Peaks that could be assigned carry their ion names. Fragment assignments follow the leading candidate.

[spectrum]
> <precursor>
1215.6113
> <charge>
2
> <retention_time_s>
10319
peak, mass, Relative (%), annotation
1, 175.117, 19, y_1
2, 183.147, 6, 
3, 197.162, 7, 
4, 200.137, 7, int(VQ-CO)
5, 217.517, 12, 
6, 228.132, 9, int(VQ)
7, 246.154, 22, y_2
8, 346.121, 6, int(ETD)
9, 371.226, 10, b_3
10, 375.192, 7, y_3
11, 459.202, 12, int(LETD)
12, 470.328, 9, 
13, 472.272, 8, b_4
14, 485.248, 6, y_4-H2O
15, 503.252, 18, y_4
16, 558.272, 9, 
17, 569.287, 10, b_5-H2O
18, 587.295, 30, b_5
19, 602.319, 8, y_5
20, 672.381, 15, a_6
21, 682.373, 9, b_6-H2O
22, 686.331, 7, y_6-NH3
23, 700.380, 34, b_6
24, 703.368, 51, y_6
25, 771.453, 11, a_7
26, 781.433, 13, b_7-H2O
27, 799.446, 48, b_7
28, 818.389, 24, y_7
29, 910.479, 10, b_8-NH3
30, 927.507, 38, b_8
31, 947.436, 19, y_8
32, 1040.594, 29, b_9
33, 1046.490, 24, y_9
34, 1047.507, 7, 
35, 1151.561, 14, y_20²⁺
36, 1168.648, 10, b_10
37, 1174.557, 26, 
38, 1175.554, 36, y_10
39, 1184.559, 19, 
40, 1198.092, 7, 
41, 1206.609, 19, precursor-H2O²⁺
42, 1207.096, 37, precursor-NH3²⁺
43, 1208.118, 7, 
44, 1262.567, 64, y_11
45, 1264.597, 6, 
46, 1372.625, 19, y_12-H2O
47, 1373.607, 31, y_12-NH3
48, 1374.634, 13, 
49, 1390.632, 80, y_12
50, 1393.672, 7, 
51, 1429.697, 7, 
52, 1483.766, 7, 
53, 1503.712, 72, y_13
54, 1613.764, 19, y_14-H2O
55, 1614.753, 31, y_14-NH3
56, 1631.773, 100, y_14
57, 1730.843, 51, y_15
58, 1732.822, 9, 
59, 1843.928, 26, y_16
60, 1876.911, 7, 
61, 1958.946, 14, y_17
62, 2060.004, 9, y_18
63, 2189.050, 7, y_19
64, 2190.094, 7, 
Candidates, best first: {"KLETDLVQIQSEVEDTVQEAR": "90%"}
Mods: none
Molecular formula: C102H172N28O40
Calculated mass: 2429.2286 Da
Matched intensity: 87%
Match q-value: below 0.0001
Observed mass: 2429.208 Da
Residues whose order the peaks leave open: none

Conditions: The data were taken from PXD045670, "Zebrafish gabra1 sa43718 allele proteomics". The origin of the sample is Danio rerio. Proteomics of whole brain homogenates from zebrafish larvae carrying the gabra1 sa43718 nonsense allele compared with wildtype siblings. Pools of nine brains per genotype with two biological replicates were analysed to find proteins with abnormal expression after loss of gabra1 function. TCA precipitation, PreOmics iST tryptic digestion, C18 nanoLC (180 min gradient), Q Exactive Plus DDA top10 positive mode, label-free spectral counts. Conditions of this sample: material: whole brain homogenate. Proteins were cut into peptides with trypsin.